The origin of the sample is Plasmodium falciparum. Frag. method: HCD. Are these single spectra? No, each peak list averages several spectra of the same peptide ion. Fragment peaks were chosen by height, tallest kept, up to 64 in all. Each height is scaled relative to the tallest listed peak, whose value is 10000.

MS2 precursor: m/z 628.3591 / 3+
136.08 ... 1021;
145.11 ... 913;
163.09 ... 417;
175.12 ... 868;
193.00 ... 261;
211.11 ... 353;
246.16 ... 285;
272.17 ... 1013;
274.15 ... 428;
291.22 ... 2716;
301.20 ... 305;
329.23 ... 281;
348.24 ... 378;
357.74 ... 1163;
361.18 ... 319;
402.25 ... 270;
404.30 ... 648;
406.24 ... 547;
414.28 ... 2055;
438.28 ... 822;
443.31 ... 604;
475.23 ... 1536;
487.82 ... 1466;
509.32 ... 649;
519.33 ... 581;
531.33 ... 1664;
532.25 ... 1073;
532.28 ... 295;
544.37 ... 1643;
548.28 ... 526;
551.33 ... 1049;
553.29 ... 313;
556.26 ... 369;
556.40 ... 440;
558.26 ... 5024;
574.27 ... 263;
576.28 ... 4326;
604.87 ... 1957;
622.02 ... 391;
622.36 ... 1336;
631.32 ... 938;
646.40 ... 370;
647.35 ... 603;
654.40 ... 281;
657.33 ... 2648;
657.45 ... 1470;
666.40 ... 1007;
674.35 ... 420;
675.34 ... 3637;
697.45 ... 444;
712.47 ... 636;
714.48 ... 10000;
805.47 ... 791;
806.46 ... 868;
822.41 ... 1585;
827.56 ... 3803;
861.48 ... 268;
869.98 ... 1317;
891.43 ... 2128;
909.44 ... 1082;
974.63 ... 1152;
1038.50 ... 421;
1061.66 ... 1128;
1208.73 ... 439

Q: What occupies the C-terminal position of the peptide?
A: Arginine, i.e. R.

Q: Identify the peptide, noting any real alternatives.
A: (itraq4)-ESNTVFSFLGLK(itraq4)PR (prob. 99%)

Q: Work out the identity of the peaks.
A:
* 175.12 = y1
* 272.17 = y2
* 544.37 = y3
* 657.45 = y4
* 329.23 = y4(2+)
* 714.48 = y5
* 357.74 = y5(2+)
* 827.56 = y6
* 414.28 = y6(2+)
* 974.63 = y7
* 487.82 = y7(2+)
* 1061.66 = y8
* 531.33 = y8(2+)
* 1208.73 = y9
* 604.87 = y9(2+)
* 654.40 = y10(2+)
* 805.47 = y13(2+)
* 274.15 = b1
* 361.18 = b2
* 475.23 = b3
* 576.28 = b4
* 675.34 = b5
* 822.41 = b6
* 909.44 = b7
* 806.46 = b12(2+)
* 697.45 = y5-NH3
* 558.26 = b4-H2O
* 657.33 = b5-H2O
* 891.43 = b7-H2O
* 1038.50 = b8-H2O
* 246.16 = a1
* 548.28 = a4
* 647.35 = a5
* 622.36 = precursor-H2O(3+)
* 443.31 = int GLK(itraq4)
* 556.40 = int LGLK(itraq4)
* 145.11 = intact tag

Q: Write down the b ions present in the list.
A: b1, b2, b3, b4, b5, b6, b7 and b12.